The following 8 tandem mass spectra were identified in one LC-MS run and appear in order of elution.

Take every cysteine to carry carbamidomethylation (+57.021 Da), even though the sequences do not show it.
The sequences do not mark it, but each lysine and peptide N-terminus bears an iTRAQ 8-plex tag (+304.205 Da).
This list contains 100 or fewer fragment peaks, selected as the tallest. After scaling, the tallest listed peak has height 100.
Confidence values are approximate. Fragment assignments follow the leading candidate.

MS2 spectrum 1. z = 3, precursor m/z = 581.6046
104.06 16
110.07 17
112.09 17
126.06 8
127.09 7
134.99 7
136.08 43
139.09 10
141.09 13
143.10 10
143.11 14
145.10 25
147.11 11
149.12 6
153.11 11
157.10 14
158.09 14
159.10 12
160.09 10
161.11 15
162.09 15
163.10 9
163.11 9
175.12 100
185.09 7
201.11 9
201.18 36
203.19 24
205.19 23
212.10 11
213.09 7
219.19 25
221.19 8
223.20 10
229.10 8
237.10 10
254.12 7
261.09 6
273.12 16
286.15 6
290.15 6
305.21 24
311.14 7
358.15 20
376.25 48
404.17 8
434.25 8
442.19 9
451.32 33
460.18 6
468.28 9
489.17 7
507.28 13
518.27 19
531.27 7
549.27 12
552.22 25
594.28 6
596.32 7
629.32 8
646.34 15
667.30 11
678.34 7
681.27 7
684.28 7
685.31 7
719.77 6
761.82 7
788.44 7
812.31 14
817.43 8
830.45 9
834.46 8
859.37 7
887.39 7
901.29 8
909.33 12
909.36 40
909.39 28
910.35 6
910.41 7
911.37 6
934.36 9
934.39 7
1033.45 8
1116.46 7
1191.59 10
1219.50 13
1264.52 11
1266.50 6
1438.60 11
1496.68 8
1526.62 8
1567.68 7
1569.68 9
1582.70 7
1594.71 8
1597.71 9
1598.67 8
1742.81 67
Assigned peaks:
m/z 175.12: y1+ +R
m/z 290.15: y2+ +D
m/z 552.22: y4+ +MM
m/z 681.27: y5+ +E
m/z 812.31: y6+ +M
m/z 909.36: y7+ +P
m/z 684.28: y11++
m/z 376.25: b1+ +A
m/z 834.46: b5+
m/z 1191.59: b8+ +PME
m/z 158.09: y1-NH3+
m/z 273.12: y2-NH3+
m/z 404.17: y3-NH3+
m/z 1219.50: y10-NH3+
m/z 817.43: b5-NH3+
m/z 1742.81: precursor+
m/z 104.06: Imm-M
m/z 112.09: Imm-R-NH3
m/z 305.21: tag ion
Match: AMGNRPMEMMDR
Confidence: very strong, 99%
Intensity explained: 33%; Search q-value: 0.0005; Observed mass: 1741.792 Da; Order taken from the database: M2-R5

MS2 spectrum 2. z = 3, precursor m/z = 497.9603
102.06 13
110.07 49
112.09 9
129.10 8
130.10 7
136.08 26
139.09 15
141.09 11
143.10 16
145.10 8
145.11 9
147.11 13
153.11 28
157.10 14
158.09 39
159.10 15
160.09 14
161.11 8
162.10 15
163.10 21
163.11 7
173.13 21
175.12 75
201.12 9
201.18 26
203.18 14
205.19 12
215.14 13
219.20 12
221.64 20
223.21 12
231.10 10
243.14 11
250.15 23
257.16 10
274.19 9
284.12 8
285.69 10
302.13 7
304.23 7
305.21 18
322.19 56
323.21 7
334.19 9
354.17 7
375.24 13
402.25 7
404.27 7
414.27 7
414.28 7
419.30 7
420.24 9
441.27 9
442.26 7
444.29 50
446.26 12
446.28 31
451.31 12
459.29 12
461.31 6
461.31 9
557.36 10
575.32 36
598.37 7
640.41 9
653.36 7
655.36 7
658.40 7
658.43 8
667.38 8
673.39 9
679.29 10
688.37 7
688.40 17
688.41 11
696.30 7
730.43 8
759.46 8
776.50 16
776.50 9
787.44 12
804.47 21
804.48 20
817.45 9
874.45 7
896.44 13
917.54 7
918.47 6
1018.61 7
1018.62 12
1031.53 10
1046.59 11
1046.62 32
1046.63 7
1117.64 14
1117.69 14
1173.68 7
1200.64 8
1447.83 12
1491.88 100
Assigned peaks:
m/z 175.12: y1+ +R
m/z 274.19: y2+ +V
m/z 375.24: y3+ +T
m/z 446.28: y4+ +A
m/z 575.32: y5+ +E
m/z 688.40: y6+ +L
m/z 817.45: y7+ +E
m/z 918.47: y8+ +T
m/z 461.31: b1+ +R
m/z 804.48: b4+ +LTE
m/z 459.29: b5++ +L
m/z 1046.62: b6+ +E
m/z 1117.64: b7+ +A
m/z 158.09: y1-NH3+
m/z 257.16: y2-NH3+
m/z 658.43: b3-NH3+
m/z 1018.62: a6+
m/z 1491.88: precursor+
m/z 305.21: tag ion
Match: RLTELEATVR
Confidence: very strong, 99%
Intensity explained: 32%; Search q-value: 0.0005; Observed mass: 1490.859 Da; Order taken from the database: none

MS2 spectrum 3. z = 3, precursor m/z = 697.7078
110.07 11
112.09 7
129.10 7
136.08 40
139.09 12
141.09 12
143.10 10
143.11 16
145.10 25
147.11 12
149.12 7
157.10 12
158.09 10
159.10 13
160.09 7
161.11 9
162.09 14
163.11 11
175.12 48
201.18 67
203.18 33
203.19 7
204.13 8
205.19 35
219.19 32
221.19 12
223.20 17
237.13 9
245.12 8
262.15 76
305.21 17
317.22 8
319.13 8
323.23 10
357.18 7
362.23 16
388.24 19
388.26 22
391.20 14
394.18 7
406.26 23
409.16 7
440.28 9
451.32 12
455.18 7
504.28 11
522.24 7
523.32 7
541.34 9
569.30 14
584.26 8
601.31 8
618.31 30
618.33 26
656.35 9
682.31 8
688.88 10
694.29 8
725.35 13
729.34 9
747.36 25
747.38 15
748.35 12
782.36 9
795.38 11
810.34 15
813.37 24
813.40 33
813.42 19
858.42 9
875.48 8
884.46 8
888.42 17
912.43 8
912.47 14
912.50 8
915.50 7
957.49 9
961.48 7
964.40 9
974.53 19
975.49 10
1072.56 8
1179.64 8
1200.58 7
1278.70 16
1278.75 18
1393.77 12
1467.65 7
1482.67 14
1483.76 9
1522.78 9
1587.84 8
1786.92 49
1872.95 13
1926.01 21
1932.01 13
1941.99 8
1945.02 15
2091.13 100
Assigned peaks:
m/z 175.12: y1+ +R
m/z 262.15: y2+ +S
m/z 391.20: y3+ +E
m/z 504.28: y4+ +L
m/z 618.33: y5+ +N
m/z 747.36: y6+ +E
m/z 1179.64: y7+ +K
m/z 1278.75: y8+ +V
m/z 1393.77: y9+ +D
m/z 1522.78: y10+ +E
m/z 406.26: b1+ +T
m/z 813.40: b4+ +YED
m/z 912.47: b5+ +V
m/z 1587.84: b8+ +KEN
m/z 915.50: b10++ +LE
m/z 158.09: y1-NH3+
m/z 245.12: y2-NH3+
m/z 729.34: y6-H2O+
m/z 688.88: y9-NH3++
m/z 795.38: b4-H2O+
m/z 541.34: a2+
m/z 2091.13: precursor+
m/z 112.09: Imm-R-NH3
m/z 136.08: Imm-Y
m/z 305.21: tag ion
Match: TYEDVKENLESR
Confidence: very strong, 99%
Intensity explained: 35%; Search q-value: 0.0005; Observed mass: 2090.102 Da; Order taken from the database: none

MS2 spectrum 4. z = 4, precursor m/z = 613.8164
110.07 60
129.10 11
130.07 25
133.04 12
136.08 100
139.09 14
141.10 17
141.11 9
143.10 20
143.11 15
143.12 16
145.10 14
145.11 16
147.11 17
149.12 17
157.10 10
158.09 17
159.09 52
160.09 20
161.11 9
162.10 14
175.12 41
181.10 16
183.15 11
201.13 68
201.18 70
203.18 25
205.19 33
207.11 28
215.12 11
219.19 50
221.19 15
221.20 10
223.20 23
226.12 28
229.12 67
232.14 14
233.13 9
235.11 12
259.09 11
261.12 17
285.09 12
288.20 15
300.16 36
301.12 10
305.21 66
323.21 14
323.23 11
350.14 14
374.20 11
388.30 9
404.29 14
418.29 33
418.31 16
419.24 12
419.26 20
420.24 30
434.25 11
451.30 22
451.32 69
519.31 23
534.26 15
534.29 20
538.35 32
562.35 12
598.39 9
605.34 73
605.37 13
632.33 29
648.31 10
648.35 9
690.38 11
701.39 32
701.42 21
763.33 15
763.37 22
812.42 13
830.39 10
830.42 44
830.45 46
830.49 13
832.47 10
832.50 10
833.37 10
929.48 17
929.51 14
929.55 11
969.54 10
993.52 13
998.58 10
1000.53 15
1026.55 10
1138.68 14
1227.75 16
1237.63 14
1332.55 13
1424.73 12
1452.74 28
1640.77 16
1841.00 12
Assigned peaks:
m/z 175.12: y1+ +R
m/z 232.14: y2+ +G
m/z 605.34: y5+ +PYL
m/z 1138.68: y7+ +TK
m/z 419.26: b1+ +N
m/z 534.29: b2+ +D
m/z 763.37: b4+ +ND
m/z 158.09: y1-NH3+
m/z 215.12: y2-NH3+
m/z 833.37: b5-NH3+
m/z 136.08: Imm-Y
m/z 159.09: Imm-W
Match: NDNDSWDYTKPYLGR
Confidence: strong, 90%
Intensity explained: 18%; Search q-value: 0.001; Observed mass: 2451.236 Da; Order taken from the database: N3-D4, S5-Y8, T9-K10, P11-L13

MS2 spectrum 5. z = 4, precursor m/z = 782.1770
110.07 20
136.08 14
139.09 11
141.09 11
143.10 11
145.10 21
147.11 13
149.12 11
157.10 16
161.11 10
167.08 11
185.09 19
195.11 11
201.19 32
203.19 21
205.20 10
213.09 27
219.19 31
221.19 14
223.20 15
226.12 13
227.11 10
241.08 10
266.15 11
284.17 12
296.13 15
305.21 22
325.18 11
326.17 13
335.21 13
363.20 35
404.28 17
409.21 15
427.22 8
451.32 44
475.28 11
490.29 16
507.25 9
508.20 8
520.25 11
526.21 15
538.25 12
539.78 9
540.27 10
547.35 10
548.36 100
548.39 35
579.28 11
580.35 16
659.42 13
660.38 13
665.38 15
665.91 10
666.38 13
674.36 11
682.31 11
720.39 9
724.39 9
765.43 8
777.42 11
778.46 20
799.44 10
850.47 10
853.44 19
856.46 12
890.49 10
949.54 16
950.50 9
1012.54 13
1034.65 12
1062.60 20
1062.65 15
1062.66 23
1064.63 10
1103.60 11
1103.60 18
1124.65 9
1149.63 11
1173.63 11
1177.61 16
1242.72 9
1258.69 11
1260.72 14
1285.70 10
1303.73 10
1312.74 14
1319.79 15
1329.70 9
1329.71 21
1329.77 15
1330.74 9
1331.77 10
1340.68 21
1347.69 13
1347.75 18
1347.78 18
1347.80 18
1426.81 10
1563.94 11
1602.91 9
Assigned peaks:
m/z 451.32: y1+ +K
m/z 548.36: y2+ +P
m/z 778.46: y4+ +TE
m/z 1103.60: y7+ +PDL
m/z 1329.71: y22++
m/z 850.47: b4+
m/z 949.54: b5+ +V
m/z 475.28: b5++
m/z 1062.65: b6+ +L
m/z 580.35: b7++ +P
m/z 1260.72: b8+ +T
m/z 1347.75: b9+ +S
m/z 660.38: y3-NH3+
m/z 1242.72: b8-H2O+
m/z 1329.77: b9-H2O+
m/z 1330.74: b9-NH3+
m/z 665.38: b9-H2O++
m/z 1426.81: b10-H2O+
m/z 1329.70: b22-NH3++
m/z 266.15: internal PPA
m/z 363.20: internal PPPA
m/z 427.22: internal PDLT
m/z 579.28: internal PPAPSE
m/z 136.08: Imm-Y
m/z 305.21: tag ion
Match: YRPEVLPTSPPPAPSEPDLTEPK
Confidence: very strong, 99%
Intensity explained: 32%; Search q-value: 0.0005; Observed mass: 3124.679 Da; Order taken from the database: R2-E4, P10-E16, P17-L19, T20-E21

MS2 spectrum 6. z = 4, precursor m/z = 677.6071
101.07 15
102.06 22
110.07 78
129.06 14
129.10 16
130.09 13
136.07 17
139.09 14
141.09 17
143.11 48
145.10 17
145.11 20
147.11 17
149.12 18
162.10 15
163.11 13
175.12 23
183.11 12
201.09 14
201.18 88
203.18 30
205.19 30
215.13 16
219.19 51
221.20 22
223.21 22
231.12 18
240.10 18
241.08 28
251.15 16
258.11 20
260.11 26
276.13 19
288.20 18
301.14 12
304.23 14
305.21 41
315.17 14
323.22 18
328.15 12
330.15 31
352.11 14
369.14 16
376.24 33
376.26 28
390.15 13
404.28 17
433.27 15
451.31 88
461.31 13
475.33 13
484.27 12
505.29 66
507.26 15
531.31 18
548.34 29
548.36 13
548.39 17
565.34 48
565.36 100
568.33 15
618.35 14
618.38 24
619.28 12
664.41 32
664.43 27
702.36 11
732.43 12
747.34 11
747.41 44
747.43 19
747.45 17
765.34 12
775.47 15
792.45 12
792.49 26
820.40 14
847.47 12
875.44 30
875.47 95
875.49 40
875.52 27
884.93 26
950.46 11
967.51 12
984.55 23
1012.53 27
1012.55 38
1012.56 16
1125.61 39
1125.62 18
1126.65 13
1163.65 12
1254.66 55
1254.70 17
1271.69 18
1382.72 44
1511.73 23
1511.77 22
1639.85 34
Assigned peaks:
m/z 451.31: y1+ +K
m/z 565.36: y2+ +N
m/z 664.43: y3+ +V
m/z 792.49: y4+ +Q
m/z 505.29: b2+ +AE
m/z 618.38: b3+ +L
m/z 747.41: b4+ +E
m/z 875.47: b5+ +Q
m/z 1012.53: b6+ +H
m/z 1125.62: b7+ +L
m/z 1254.66: b8+ +E
m/z 1382.72: b9+ +Q
m/z 1511.77: b10+ +E
m/z 1639.85: b11+ +Q
m/z 884.93: b12++ +E
m/z 548.34: y2-NH3+
m/z 775.47: y4-NH3+
m/z 101.07: Imm-Q
m/z 102.06: Imm-E
m/z 110.07: Imm-H
Match: AELEQHLEQEQEFQVNK
Confidence: very strong, 99%
Intensity explained: 34%; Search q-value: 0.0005; Observed mass: 2706.399 Da; Order taken from the database: A1-E2

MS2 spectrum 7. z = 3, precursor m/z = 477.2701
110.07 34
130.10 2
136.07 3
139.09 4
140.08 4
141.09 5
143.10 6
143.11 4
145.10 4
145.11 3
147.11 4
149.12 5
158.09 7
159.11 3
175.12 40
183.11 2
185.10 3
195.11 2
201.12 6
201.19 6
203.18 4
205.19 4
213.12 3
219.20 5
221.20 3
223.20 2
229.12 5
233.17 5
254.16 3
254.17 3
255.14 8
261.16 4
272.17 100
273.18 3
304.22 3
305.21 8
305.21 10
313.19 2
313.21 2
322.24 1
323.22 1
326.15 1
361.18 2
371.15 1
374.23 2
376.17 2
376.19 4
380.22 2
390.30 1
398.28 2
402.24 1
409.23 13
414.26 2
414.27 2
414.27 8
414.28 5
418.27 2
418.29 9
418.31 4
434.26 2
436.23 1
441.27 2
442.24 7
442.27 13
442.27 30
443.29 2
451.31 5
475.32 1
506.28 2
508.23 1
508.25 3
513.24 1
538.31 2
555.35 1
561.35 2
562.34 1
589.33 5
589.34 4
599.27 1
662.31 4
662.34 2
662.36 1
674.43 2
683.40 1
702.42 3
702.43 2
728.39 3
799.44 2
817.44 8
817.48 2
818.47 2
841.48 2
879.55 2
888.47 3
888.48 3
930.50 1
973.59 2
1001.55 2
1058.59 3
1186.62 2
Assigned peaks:
m/z 175.12: y1+ +R
m/z 272.17: y2+ +P
m/z 728.39: y6+
m/z 841.48: y7+ +L
m/z 442.27: b1+ +H
m/z 589.34: b2+ +F
m/z 702.43: b3+ +L
m/z 817.44: b4+ +D
m/z 409.23: b4++
m/z 158.09: y1-NH3+
m/z 255.14: y2-NH3+
m/z 185.10: y3-H2O++
m/z 799.44: b4-H2O+
m/z 414.27: a1+
m/z 561.35: a2+
m/z 674.43: a3+
m/z 201.12: internal LD-CO
m/z 229.12: internal LD
m/z 233.17: internal FL-CO
m/z 261.16: internal FL
m/z 110.07: Imm-H
Match: HFLDIIDPR
Confidence: strong, 95%
Intensity explained: 54%; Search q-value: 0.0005; Observed mass: 1428.788 Da; Order taken from the database: I5-D7

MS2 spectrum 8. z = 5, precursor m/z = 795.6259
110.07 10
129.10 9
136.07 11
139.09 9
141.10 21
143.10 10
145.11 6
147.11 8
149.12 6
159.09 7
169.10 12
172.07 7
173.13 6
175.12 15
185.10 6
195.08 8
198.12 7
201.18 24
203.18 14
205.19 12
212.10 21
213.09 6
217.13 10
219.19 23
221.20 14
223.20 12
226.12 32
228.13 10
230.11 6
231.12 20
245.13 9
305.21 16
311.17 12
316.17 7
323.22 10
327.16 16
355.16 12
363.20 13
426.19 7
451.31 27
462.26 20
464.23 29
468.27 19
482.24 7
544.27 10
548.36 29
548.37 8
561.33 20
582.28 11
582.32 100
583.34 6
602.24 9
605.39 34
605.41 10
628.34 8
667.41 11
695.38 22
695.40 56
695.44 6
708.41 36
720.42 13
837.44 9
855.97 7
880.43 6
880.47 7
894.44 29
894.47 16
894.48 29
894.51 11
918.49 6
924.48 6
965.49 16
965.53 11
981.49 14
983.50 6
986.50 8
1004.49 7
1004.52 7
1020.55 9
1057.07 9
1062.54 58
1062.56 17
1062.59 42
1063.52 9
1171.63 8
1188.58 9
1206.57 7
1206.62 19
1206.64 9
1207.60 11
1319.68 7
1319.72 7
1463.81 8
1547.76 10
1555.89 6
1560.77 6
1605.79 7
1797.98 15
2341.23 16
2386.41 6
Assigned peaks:
m/z 451.31: y1+ +K
m/z 548.37: y2+ +P
m/z 605.39: y3+ +G
m/z 720.42: y4+ +D
m/z 880.43: y5+ +C
m/z 981.49: y6+ +T
m/z 1206.62: y8+ +PQ
m/z 468.27: b1+ +Y
m/z 582.32: b2+ +N
m/z 695.40: b3+ +I
m/z 1020.55: b6+ +VPE
m/z 855.97: b9++ +KEE
m/z 1797.98: b10+ +S
m/z 1057.07: b13++ +PFA
m/z 2341.23: b15+ +LD
m/z 482.24: y6-H2O++
m/z 1188.58: y8-H2O+
m/z 667.41: a3+
m/z 316.17: internal PFA
m/z 327.16: internal PQT
m/z 544.27: internal PFALD
m/z 136.07: Imm-Y
m/z 305.21: tag ion
Match: YNIVPEKEESPFALDVQTVPQTCDGPK
Confidence: very strong, 99%
Intensity explained: 30%; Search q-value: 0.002; Observed mass: 3973.093 Da; Order taken from the database: V4-E6, K7-E9, P11-A13, L14-D15, V16-V19, P20-Q21

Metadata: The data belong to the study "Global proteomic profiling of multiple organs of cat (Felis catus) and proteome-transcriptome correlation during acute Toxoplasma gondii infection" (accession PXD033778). Sample from Felis catus. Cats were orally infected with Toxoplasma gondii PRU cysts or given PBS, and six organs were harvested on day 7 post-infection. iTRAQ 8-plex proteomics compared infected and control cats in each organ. Recorded for this sample: time: 7 days post-infection. Digestion of the proteins employed trypsin. The mass spectrometer was TripleTOF 5600.